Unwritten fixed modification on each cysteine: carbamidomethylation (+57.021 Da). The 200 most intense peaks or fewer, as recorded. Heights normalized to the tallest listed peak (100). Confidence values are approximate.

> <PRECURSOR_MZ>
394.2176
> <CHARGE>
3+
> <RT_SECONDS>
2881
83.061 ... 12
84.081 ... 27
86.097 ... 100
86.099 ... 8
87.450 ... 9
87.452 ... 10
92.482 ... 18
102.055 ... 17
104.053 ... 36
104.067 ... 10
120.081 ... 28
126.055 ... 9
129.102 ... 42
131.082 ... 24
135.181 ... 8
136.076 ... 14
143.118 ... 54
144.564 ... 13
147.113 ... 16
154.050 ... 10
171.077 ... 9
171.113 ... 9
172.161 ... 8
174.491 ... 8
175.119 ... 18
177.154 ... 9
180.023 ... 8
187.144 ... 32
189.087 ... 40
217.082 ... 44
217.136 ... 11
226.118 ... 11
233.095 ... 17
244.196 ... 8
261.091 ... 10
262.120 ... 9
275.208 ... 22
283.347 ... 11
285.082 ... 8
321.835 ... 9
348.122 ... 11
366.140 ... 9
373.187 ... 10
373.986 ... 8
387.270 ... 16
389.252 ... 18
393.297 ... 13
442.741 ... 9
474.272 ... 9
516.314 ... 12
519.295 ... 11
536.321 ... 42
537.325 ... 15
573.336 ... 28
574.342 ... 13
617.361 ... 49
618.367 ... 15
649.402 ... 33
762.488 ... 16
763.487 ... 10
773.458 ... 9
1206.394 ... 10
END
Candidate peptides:
#1 ASEMLLFNKK, 0.99
Chemical formula: C53H89N13O15S
Theoretical neutral mass: 1179.6322 Da
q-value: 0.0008
Protein's organism: Dicentrarchus labrax
Observed mass: 1179.631 Da
Residues the ladder does not order: A1-M4
Fragment matches:
84.081 → K-NH3 immonium
86.097 → L/I immonium
102.055 → E immonium
104.053 → M immonium
120.081 → F immonium
129.102 → y1-H2O
131.082 → a2
147.113 → y1
275.208 → y2
348.122 → internal SEM
389.252 → y3
519.295 → y4-NH3
536.321 → y4
537.325 → y4 isotope
649.402 → y5
762.488 → y6
763.487 → y6 isotope

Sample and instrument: Material from Dicentrarchus labrax was analysed. Conditions of this sample: material: liver; time: 85 days of feeding. Proteins were digested with trypsin. Instrument for these spectra: Q Exactive.